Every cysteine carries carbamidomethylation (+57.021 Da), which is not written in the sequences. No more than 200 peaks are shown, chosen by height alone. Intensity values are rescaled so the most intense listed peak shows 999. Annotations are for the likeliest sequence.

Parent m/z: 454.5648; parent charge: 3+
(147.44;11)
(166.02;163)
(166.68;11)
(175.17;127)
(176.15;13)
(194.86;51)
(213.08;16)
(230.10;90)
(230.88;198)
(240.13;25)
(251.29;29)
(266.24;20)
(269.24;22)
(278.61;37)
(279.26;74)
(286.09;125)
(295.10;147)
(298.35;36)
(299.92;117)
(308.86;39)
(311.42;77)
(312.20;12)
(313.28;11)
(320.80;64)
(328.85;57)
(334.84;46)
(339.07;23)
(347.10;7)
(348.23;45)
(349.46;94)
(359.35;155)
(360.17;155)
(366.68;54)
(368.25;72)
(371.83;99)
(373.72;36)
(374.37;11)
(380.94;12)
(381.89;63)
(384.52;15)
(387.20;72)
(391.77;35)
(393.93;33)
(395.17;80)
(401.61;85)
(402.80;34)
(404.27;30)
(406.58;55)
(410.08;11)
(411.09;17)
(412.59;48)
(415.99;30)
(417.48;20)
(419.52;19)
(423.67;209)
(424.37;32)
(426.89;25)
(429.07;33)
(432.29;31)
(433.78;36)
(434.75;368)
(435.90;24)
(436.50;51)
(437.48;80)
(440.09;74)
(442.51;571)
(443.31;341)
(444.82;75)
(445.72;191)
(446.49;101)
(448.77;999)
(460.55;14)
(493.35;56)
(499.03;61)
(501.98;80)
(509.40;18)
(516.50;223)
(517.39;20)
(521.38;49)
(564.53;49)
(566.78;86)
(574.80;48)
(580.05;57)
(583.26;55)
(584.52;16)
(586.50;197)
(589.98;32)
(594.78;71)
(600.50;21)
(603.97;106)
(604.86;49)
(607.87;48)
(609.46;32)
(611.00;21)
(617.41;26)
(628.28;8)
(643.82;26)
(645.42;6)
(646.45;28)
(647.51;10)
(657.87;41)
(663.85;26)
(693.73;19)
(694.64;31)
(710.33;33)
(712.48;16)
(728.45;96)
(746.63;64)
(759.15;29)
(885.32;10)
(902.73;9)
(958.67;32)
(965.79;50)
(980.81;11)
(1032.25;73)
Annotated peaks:
ion	m/z
y3++	175.17
b6++	401.61
precursor-H2O+++	448.77
First choice: (+42.01)-HRVT(+79.97)GQIVAMK
Reliability: 35%

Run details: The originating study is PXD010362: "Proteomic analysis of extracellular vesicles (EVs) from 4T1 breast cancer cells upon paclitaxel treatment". Sample source (organism): Mus musculus. The study asks how chemotherapy changes the protein cargo of extracellular vesicles released by mouse 4T1 breast cancer cells. Cells were treated for 72 h with paclitaxel or its vehicle, cremophor, and EVs were isolated by ultracentrifugation for proteomics. Two acquisition batches each hold paired paclitaxel and vehicle samples. Recorded for this sample: strain: 4T1; material: extracellular vesicles; treatment: vehicle (cremophor); time: 72 h; medium: EV-depleted medium with 5% FBS. MS/MS acquired on LTQ Orbitrap Elite. Fragments were measured at unit resolution, so match them within 0.5 m/z.